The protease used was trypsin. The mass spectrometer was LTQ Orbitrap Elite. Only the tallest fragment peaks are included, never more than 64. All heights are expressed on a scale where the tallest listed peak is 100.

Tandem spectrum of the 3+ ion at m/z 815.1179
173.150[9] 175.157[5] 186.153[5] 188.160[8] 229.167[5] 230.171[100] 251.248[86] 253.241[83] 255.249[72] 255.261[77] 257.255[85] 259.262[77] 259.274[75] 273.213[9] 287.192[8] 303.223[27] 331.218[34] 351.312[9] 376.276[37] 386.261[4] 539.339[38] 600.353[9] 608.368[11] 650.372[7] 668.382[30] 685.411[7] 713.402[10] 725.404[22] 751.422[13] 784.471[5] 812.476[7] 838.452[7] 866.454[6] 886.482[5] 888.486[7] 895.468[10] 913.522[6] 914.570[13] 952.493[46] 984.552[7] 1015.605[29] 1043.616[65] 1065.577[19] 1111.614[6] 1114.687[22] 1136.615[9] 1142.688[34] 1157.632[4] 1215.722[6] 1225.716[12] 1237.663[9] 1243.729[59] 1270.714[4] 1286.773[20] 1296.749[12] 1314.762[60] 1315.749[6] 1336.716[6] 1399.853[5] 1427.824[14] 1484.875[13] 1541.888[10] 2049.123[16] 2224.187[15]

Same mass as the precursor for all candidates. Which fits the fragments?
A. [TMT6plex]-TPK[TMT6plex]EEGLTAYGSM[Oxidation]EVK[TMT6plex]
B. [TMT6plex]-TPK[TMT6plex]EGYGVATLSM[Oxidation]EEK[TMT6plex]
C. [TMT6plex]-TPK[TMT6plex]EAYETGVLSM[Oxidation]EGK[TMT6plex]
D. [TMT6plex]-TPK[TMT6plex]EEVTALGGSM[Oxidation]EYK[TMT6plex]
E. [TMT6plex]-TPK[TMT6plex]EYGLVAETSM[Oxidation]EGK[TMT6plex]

D ([TMT6plex]-TPK[TMT6plex]EEVTALGGSM[Oxidation]EYK[TMT6plex]). Number of matched b and y ions: 8 for A, 3 for B, 4 for C, 12 for D and 3 for E.

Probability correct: 0.99
Fragment assignments:
whole tag 230.171
a1 303.223
b1 331.218
y1 376.276
y2 539.339
y3-H2O 650.372
y3 668.382
int(PK[TMT6plex]EE) 713.402
y4-CH4SO 751.422
int(PK[TMT6plex]EEV) 812.476
y5-CH4SO 838.452
b13^2 888.486
y6-CH4SO 895.468
int(PK[TMT6plex]EEVT) 913.522
b4 914.570
y7-CH4SO 952.493
b5 1043.616
y8-CH4SO 1065.577
a6 1114.687
y9-CH4SO 1136.615
b6 1142.688
b7-H2O 1225.716
y10-CH4SO 1237.663
b7 1243.729
a8 1286.773
b8-H2O 1296.749
b8 1314.762
b10 1484.875
b11 1541.888
y15-CH4SO 2049.123